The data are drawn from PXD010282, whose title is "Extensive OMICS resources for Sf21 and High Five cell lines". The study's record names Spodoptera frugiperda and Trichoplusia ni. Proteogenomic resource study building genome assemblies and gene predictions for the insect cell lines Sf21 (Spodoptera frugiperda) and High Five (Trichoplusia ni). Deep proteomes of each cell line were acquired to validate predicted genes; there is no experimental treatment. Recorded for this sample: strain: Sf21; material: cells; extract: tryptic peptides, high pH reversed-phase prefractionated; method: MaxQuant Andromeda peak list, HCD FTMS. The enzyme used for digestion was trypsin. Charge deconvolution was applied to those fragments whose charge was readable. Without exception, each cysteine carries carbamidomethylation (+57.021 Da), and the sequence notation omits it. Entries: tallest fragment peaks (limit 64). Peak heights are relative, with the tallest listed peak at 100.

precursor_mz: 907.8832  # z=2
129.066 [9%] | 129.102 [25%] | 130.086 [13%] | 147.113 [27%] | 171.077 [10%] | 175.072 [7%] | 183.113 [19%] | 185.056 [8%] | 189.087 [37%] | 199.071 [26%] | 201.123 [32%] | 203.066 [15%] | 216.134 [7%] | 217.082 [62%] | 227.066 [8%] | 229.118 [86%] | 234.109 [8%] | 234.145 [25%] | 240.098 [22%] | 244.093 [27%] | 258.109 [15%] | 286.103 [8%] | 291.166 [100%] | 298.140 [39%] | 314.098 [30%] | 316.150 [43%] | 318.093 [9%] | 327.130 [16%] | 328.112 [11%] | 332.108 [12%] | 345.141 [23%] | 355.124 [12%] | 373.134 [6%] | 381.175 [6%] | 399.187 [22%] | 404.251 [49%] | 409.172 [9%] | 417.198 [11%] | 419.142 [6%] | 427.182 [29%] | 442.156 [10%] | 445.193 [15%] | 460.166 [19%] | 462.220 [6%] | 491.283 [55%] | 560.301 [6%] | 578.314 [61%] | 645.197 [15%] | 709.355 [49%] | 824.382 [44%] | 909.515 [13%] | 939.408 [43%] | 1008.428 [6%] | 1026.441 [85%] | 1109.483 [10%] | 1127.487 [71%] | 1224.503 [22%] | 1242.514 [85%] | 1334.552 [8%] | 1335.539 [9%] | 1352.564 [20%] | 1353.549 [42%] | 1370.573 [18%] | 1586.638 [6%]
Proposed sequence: LDSEQDTSDDMSSLGSK
Chance of being right: 99%
Alternatives: none close
Modified residues: none
Explained intensity: 90%
Bonds covered: 15 of 16
From protein: Serine/threonine-protein kinase TOR (LOC118271657, A0A2H1WT43)
Taxon: Spodoptera frugiperda
Measured neutral mass: 1813.752 Da
Identified fragments: y3 at 291.166, b2 at 229.118, y10 at 1026.441, y12 at 1242.514, y11 at 1127.487, internal SE at 217.082, y6 at 578.314, y5 at 491.283, y7 at 709.355, y4 at 404.251, y8 at 824.382, b3 at 316.150, y9 at 939.408, y13-NH3 at 1353.549, b3-H2O at 298.140, internal TS at 189.087, a2 at 201.123, internal DSE-H2O at 314.098, b4-H2O at 427.182, y1 at 147.113, internal QD at 244.093, internal SE-H2O at 199.071, y2 at 234.145, y1-H2O at 129.102, internal SEQ at 345.141, internal EQ-H2O at 240.098, y12-H2O at 1224.503, y13-H2O at 1352.564, internal DSEQ at 460.166, y13 at 1370.573, internal SEQ-H2O at 327.130, b4 at 445.193, internal DS at 203.066, internal EQ at 258.109, y1-NH3 at 130.086, internal DSE at 332.108, internal EQD-H2O at 355.124, a4 at 417.198, y11-H2O at 1109.483, internal TS-H2O at 171.077, internal SDD at 318.093, internal DS-H2O at 185.056, y2-H2O at 216.134, internal SS at 175.072, y6-H2O at 560.301, y15 at 1586.638, y10-H2O at 1008.428, internal EQD at 373.134, internal DTSD at 419.142